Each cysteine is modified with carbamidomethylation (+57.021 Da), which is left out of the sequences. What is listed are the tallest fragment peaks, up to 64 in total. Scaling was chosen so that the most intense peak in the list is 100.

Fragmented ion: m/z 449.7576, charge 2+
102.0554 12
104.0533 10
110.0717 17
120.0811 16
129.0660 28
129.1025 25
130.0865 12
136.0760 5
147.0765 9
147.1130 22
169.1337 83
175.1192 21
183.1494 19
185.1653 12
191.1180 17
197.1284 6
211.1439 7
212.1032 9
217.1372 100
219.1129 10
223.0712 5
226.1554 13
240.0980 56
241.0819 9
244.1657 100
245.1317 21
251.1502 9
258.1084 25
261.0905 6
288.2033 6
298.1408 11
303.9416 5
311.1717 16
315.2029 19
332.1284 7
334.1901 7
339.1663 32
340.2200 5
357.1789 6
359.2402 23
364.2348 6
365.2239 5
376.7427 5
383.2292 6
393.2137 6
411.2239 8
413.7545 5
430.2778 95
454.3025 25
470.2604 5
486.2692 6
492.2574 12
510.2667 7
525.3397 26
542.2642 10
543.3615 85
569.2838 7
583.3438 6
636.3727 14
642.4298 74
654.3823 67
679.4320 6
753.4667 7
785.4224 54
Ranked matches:
#1 IMEAPIPK [99%]
Modifications: none; Formula: C41H71N9O11S; Monoisotopic mass: 897.4994 Da; Precursor mass error: +1.4 ppm; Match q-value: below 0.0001; From protein: High mobility group nucleosome-binding domain-containing protein 5 (Hmgn5, Q9JL35); Stretches of unproven order: none
Fragment ions: 102.0554: imm E; 104.0533: imm M; 129.1025: y1-H2O; 130.0865: y1-NH3; 147.1130: y1; 217.1372: a2; 226.1554: y2-H2O; 244.1657: y2; 245.1317: b2; 298.1408: internal EAP; 332.1284: internal MEA; 340.2200: y3-NH3; 393.2137: y7++; 411.2239: internal EAPI; 454.3025: y4; 525.3397: y5; 542.2642: b5; 636.3727: y6-H2O; 654.3823: y6; 785.4224: y7
Probably mixed in: EQVIAALR (2+), giving 175.1192: y1; 258.1084: b2; 288.2033: y2; 357.1789: b3; 359.2402: y3; 430.2778: y4; 470.2604: b4; 543.3615: y5; 642.4298: y6

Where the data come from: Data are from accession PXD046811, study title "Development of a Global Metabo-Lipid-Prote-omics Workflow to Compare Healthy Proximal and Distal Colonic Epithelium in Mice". This one is from Mus musculus. Conditions of this sample: genotype: wild type; health: healthy. Protein digestion was performed with trypsin. How were the spectra acquired? On Q Exactive HF-X, using HCD.